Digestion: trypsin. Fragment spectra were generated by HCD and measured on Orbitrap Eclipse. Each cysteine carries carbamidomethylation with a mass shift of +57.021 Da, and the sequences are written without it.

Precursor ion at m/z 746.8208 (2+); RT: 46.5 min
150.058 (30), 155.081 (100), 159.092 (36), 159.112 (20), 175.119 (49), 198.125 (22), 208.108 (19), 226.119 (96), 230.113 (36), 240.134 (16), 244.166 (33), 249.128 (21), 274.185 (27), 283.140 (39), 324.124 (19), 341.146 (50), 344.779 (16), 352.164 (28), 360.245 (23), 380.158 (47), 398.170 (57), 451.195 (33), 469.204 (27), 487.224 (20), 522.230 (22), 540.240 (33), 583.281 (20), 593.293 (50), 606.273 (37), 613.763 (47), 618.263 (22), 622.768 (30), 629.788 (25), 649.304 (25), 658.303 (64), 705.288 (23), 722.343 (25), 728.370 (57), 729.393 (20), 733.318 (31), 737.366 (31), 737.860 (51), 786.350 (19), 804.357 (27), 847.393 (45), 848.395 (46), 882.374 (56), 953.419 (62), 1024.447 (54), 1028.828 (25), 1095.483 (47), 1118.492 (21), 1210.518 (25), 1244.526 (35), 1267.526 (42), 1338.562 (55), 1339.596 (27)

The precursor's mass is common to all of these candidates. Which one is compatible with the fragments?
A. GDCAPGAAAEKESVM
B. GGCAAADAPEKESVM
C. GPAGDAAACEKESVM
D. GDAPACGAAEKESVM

Option C: GPAGDAAACEKESVM.

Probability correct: 99%
Marked peaks:
- 155.081: b2
- 226.119: b3
- 953.419: y8
- 398.170: b5
- 882.374: y7
- 1338.562: y13
- 1024.447: y9
- 341.146: int PAGD
- 593.293: y5
- 1095.483: y10
- 613.763: b13-H2O^2
- 380.158: b5-H2O
- 1267.526: y12
- 283.140: b4
- 1244.526: b13
- 540.240: b7
- 451.195: b6-H2O
- 622.768: b13^2
- 150.058: y1
- 469.204: b6
- 1210.518: y11
- 722.343: y6
- 198.125: a3
- 522.230: b7-H2O
- 249.128: y2
- 208.108: b3-H2O